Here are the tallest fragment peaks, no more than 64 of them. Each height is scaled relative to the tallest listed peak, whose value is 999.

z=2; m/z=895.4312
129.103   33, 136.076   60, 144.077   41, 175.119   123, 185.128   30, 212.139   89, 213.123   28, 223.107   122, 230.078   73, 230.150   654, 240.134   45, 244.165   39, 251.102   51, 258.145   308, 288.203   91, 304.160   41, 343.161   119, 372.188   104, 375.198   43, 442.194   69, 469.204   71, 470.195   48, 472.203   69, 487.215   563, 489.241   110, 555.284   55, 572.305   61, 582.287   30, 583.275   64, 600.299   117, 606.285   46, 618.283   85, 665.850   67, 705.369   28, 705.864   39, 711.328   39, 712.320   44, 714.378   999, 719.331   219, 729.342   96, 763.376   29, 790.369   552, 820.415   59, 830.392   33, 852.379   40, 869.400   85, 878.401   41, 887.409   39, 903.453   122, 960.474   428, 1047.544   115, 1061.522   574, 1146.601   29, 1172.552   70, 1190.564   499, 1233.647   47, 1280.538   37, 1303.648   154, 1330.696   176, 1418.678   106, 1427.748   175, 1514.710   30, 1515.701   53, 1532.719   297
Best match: [Carbamidomethyl]-SLNDLETGIATENAER - 20%; alternatively [Carbamidomethyl]-SLNDLETGLATENAER - 20%
The I/L forms fit the peaks equally well.
Fragment assignments for the first candidate: 175.119 -> y1, 185.128 -> internal IA, 230.078 -> internal ND, 230.150 -> a2, 240.134 -> b2-H2O, 258.145 -> b2, 304.160 -> y2, 343.161 -> internal LND, 372.188 -> b3, 375.198 -> y3, 469.204 -> b4-H2O, 472.203 -> internal NDLE, 487.215 -> b4, 489.241 -> y4, 572.305 -> a5, 582.287 -> b5-H2O, 583.275 -> b5-NH3, 600.299 -> b5, 618.283 -> y5, 711.328 -> b6-H2O, 712.320 -> b6-NH3, 719.331 -> y6, 729.342 -> b6, 790.369 -> y7, 830.392 -> b7, 869.400 -> b8-H2O, 887.409 -> b8, 903.453 -> y8, 960.474 -> y9, 1061.522 -> y10, 1172.552 -> y11-H2O, 1190.564 -> y11, 1303.648 -> y12, 1418.678 -> y13, 1514.710 -> y14-H2O, 1515.701 -> y14-NH3, 1532.719 -> y14

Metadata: Taxon: Giardia lamblia ATCC 50803. Proteomic comparison of two UV-mutagenesis-derived, in vitro selected metronidazole-resistant Giardia intestinalis lines (M1, M2) and a spontaneous sensitive revertant (M1NR) with their parental line WB-C6, to find changes underlying metronidazole resistance. Four replicates per line were grown without metronidazole; M1 was also grown with 20 µM metronidazole. Proteins were cut into peptides with trypsin. Measured on Q Exactive Plus (HCD).